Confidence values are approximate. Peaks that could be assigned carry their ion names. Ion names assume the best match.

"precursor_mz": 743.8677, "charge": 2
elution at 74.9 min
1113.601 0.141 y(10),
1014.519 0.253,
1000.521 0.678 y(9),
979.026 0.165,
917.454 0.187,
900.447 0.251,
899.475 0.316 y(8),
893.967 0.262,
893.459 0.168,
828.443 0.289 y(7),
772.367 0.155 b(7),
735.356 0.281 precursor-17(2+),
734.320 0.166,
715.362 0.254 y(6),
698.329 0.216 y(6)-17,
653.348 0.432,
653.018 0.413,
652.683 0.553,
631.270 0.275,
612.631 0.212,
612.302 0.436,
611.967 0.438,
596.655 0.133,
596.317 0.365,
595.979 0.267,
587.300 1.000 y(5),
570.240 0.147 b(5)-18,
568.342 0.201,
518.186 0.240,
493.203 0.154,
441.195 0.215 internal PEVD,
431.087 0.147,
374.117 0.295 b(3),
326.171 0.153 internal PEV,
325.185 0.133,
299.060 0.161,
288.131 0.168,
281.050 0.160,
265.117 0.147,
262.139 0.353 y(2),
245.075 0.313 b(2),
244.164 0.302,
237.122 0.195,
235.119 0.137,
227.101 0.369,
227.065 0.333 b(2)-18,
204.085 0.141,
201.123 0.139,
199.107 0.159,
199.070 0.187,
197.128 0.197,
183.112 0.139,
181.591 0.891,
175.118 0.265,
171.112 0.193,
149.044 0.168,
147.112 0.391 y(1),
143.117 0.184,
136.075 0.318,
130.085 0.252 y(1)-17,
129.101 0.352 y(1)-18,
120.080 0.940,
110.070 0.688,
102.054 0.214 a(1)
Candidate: EDEITALQPEVDK [very strong, 99%]
Intensity explained: 34%; Bond coverage: 9 of 12; Species: Homo sapiens; Cleavage: one end was not made by the enzyme

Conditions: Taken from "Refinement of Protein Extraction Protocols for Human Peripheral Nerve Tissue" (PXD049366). Source organism: Homo sapiens. Conditions of this sample: material: sural nerve tissue, fresh frozen; extract: RIPA buffer then 8 M urea, Bullet Blender; dose: 10000 µg tissue. Cleavage enzyme: trypsin. Fragmentation by HCD; spectra measured on Orbitrap Eclipse.